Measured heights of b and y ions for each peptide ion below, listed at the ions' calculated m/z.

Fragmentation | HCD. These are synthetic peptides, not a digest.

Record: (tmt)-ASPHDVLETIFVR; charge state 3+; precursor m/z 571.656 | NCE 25
[
175.119 9 y(1),
274.187 2 y(2),
311.679 25 b(4) 2+,
369.193 100 b(5) 2+,
388.239 4 b(2),
418.727 81 b(6) 2+,
421.256 9 y(3),
475.269 26 b(7) 2+,
485.292 2 b(3),
534.340 7 y(4),
539.790 25 b(8) 2+,
590.314 8 b(9) 2+,
622.351 3 b(4),
635.388 21 y(5),
646.856 3 b(10) 2+,
720.390 3 b(11) 2+,
764.430 37 y(6),
769.924 1 b(12) 2+,
877.514 42 y(7),
976.583 14 y(8),
1091.609 17 y(9)
]

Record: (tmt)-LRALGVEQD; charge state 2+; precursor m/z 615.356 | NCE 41
[
134.045 46 y(1),
262.103 30 y(2),
343.254 35 b(1),
370.753 95 b(5) 2+,
420.287 51 b(6) 2+,
484.808 70 b(7) 2+,
499.355 27 b(2),
548.837 27 b(8) 2+,
740.498 100 b(5),
839.566 46 b(6),
968.609 49 b(7)
]

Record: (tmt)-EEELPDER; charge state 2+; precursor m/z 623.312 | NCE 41
[
175.119 37 y(1),
304.162 100 y(2),
359.213 13 b(1),
419.188 1 y(3),
488.255 18 b(2),
516.241 5 y(4),
617.298 50 b(3),
629.325 7 y(5),
730.382 18 b(4),
758.368 3 y(6),
827.435 1 b(5),
887.411 4 y(7),
942.462 13 b(6)
]

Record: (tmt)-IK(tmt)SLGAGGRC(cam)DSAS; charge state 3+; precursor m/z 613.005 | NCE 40
[
106.050 23 y(1),
177.087 17 y(2),
343.254 69 b(1),
350.760 49 b(2) 2+,
394.276 97 b(3) 2+,
450.818 71 b(4) 2+,
479.328 89 b(5) 2+,
514.847 86 b(6) 2+,
543.358 57 b(7) 2+,
571.869 89 b(8) 2+,
747.880 49 y(13) 2+,
809.321 29 y(8),
830.964 20 b(12) 2+,
880.358 29 y(9),
937.379 100 y(10),
1050.463 17 y(11),
1137.495 43 y(12)
]

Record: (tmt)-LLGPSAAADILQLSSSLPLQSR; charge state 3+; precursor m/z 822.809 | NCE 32
[
175.119 4 y(1),
262.151 12 y(2),
343.254 5 b(1),
390.210 6 y(3),
456.338 8 b(2),
503.294 1 y(4),
513.360 3 b(3),
600.346 97 y(5),
697.445 9 b(5),
713.430 23 y(6),
768.482 25 b(6),
800.462 27 y(7),
839.519 14 b(7),
887.495 35 y(8),
910.556 13 b(8),
974.527 80 y(9),
1025.583 100 b(9),
1087.611 35 y(10),
1138.667 36 b(10),
1215.669 25 y(11),
1251.751 24 b(11),
1328.753 10 y(12),
1379.810 7 b(12)
]

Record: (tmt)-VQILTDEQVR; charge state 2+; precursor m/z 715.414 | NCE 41
[
175.119 79 y(1),
274.187 13 y(2),
329.239 62 b(1),
402.246 34 y(3),
457.297 100 b(2),
531.289 94 y(4),
570.381 63 b(3),
646.315 11 y(5),
683.465 31 b(4),
747.363 10 y(6),
784.513 11 b(5),
860.447 15 y(7),
899.540 38 b(6),
973.531 12 y(8),
1028.583 11 b(7),
1101.590 15 y(9),
1156.641 4 b(8)
]

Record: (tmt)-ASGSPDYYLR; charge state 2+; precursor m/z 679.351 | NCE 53
[
175.119 100 y(1),
288.203 14 y(2),
301.207 47 b(1),
388.239 30 b(2),
445.261 37 b(3),
451.266 6 y(3),
532.293 58 b(4),
614.330 25 y(4),
629.346 2 b(5),
744.373 57 b(6),
826.409 2 y(6),
907.436 2 b(7)
]

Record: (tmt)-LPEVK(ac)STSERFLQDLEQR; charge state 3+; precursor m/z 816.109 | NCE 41
[
175.119 60 y(1),
303.178 87 y(2),
343.254 100 b(1),
432.220 8 y(3),
545.304 86 y(4),
569.350 32 b(3),
602.825 9 y(9) 2+,
660.331 16 y(5),
668.418 20 b(4),
699.893 6 b(10) 2+,
788.390 10 y(6),
804.902 3 y(13) 2+,
838.524 11 b(5),
889.955 5 y(14) 2+,
901.474 14 y(7),
925.556 4 b(6),
939.489 10 y(15) 2+,
951.512 16 b(14) 2+,
1048.542 18 y(8),
1052.537 34 y(17) 2+,
1204.643 4 y(9)
]

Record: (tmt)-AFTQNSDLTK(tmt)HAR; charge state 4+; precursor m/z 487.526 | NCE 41
[
175.119 38 y(1),
192.111 5 y(3) 2+,
246.156 15 y(2),
301.207 98 b(1),
318.873 2 y(6) 3+,
370.740 13 y(4) 2+,
383.215 16 y(3),
421.264 29 y(5) 2+,
448.276 100 b(2),
477.806 56 y(6) 2+,
535.319 25 y(7) 2+,
549.323 40 b(3),
578.835 32 y(8) 2+,
635.857 22 y(9) 2+,
677.382 19 b(4),
791.425 3 b(5),
841.521 2 y(5),
954.605 1 y(6),
1207.616 2 b(9)
]

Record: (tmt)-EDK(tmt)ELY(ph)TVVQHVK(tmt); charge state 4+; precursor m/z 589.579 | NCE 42
[
306.705 25 y(3) 2+,
359.213 4 b(1),
376.276 100 y(1),
416.252 3 b(3) 2+,
474.240 13 b(2),
475.344 69 y(2),
480.774 24 b(4) 2+,
537.316 46 b(5) 2+,
612.403 35 y(3),
658.831 35 b(6) 2+,
709.354 36 b(7) 2+,
740.462 8 y(4),
758.889 24 b(8) 2+,
808.423 13 b(9) 2+,
872.452 3 b(10) 2+
]

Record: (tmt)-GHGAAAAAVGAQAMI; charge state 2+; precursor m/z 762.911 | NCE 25
[
263.142 3 y(2),
334.180 1 y(3),
383.214 4 b(7) 2+,
418.732 15 b(8) 2+,
424.251 1 b(2),
462.238 2 y(4),
468.267 12 b(9) 2+,
496.777 18 b(10) 2+,
532.296 15 b(11) 2+,
552.309 1 b(4),
590.297 2 y(6),
596.325 51 b(12) 2+,
623.346 5 b(5),
631.844 100 b(13) 2+,
689.365 2 y(7),
694.383 3 b(6),
697.364 12 b(14) 2+,
765.421 4 b(7),
836.458 9 b(8),
935.526 12 b(9),
992.547 2 b(10),
1063.585 6 b(11),
1191.643 1 b(12),
1262.680 1 b(13)
]